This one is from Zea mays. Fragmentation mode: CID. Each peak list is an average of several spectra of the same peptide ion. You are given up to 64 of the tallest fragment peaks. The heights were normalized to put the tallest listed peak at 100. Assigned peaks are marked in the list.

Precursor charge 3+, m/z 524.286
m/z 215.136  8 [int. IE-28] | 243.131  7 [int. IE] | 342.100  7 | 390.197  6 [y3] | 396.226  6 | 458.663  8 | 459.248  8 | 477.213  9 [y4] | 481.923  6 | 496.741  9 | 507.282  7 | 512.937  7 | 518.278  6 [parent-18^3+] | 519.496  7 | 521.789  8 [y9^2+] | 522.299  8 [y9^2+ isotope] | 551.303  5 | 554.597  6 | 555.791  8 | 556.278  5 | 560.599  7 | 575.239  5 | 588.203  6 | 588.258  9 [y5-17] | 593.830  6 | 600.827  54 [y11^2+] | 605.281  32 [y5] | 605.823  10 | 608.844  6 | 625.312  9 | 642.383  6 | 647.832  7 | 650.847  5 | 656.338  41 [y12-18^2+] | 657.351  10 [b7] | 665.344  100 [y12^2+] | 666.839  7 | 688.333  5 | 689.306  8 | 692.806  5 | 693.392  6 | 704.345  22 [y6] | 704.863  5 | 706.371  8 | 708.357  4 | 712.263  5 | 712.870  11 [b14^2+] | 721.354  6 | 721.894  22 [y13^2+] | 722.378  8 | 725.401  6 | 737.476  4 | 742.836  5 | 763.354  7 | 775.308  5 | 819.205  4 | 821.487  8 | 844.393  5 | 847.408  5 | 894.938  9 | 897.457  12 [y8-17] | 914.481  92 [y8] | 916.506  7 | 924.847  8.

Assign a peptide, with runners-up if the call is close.
- GAIETGKPLVQSNEK (prob. 0.99)

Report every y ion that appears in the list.
y3, y4, y5, y6, y8, y9, y11, y12 and y13.

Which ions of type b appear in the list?
b7 and b14.

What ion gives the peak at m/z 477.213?
m/z 477.213 is due to y4, that is, the last 4 residues (SNEK), charge 1+.